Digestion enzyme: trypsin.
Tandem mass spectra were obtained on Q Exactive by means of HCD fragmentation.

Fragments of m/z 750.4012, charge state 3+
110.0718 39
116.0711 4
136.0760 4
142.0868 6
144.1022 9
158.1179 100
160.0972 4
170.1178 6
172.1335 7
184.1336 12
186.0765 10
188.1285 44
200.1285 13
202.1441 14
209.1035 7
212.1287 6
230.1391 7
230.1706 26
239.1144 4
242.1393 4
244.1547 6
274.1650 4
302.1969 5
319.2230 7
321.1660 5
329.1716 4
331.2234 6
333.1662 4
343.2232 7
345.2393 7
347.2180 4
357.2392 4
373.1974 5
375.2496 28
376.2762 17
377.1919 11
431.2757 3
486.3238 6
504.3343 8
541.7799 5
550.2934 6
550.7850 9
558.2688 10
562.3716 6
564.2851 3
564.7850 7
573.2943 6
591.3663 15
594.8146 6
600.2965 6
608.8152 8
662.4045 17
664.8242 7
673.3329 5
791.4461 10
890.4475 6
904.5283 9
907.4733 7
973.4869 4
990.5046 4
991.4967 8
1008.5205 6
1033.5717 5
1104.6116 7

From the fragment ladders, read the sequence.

The precursor m/z of 750.4012 at charge 3+ translates to a neutral mass of 2248.182 Da.

y series (read from the C-terminus; start 19.018, water plus a proton):
y1 376.2762: +357.2584 = K(+229.16)
y2 504.3343: +128.0581 = Q
y3 591.3663: +87.0320 = S
y4 662.4045: +71.0382 = A
y5 791.4461: +129.0416 = E
y6 904.5283: +113.0822 = L/I
y7 1033.5717: +129.0434 = E
y8 1104.6116: +71.0399 = A
Subtracting the last y ion from MH+: 1144.58 = a stretch of undetermined residues

The b-ion series, read from the N-terminus, with a start of 1.007 (one proton):
b2 486.3238: +485.3165 = a gap consistent with K(+229.16) + Q
b ion 907.4733: +421.1495 = a stretch of undetermined residues
b ion 1008.5205: +101.0472 = T

Across the two ladders, b 1008.5205 to the complement of y 1104.6116: 137.06 = H

Combined: {485.3165}{421.1495}THAELEASQK[TMT6plex]. These steps give only the mass of each gap. Read L as L or I.

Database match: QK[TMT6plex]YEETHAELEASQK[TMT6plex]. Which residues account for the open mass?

485.3165 = QK[TMT6plex] (calculated 485.316)
421.1495 = YEE (calculated 421.149)
The peptide's calculated mass is 2248.174 Da.

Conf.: 99%
Ion assignments: 110.0718 imm(H) | 230.1706 cleaved tag | 376.2762 y1 | 662.4045 y4 | 591.3663 y3 | 791.4461 y5 | 904.5283 y6 | 991.4967 b6-NH3 | 504.3343 y2 | 608.8152 b8++ | 1104.6116 y8 | 564.7850 b7-NH3++ | 664.8242 b9-NH3++ | 907.4733 b5 | 244.1547 y2-NH3++ | 573.2943 b7++ | 486.3238 b2 | 890.4475 b5-NH3 | 1008.5205 b6 | 600.2965 b8-NH3++ | 673.3329 b9++ | 1033.5717 y7 | 990.5046 b6-H2O | 136.0760 imm(Y) | 564.2851 b7-H2O++